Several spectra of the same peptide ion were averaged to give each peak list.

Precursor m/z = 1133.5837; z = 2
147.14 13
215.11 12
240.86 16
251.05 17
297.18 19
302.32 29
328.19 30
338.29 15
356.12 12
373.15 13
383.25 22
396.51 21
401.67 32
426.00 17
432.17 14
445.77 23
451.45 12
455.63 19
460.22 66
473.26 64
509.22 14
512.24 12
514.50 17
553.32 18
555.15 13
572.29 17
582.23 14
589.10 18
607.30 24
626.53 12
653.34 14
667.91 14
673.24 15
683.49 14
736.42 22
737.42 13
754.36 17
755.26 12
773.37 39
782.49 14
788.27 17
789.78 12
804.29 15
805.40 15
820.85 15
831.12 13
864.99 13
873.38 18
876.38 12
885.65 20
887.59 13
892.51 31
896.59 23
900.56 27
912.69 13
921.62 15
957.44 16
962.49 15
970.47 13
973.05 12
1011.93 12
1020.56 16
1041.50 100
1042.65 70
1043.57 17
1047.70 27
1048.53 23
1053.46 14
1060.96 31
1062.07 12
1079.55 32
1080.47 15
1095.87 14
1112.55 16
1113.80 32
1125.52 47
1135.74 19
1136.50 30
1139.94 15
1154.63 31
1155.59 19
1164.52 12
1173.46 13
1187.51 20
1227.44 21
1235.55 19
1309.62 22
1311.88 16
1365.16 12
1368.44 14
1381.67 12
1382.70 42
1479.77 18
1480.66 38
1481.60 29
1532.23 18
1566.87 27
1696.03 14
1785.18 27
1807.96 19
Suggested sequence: TLEEVEAINLLPAHEFPTDK
Conf.: 0.99
Modified residues: none
Formula: C102H160N24O34
Bonds covered: 11 of 19
From protein: Transcription-repair-coupling factor (mfd, P30958)
Location: 202-221
Order taken from the database: T1-L2, E6-I8, N9-L10, P12-A13, P17-D19
Fragment assignments: y1 +K (147.14), y4 +PTD (460.22), y5 +F (607.30), y6 +E (736.42), y7 +H (873.38), y9 +PA (1041.50), y10 +L (1154.63), y12 +NL (1381.67), b2 +TL (215.11), b4 +EE (473.26), b5 +V (572.29), b10 (1112.55), b7-H2O (754.36), a6 (673.24), precursor-NH3++ (1125.52), y6 iso1 (737.42), y9 iso1 (1042.65), y10 iso1 (1155.59)

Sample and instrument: The sample material stems from Escherichia coli. Precursor fragmentation: HCD. Fragments were measured at unit resolution, so match them within 0.5 m/z.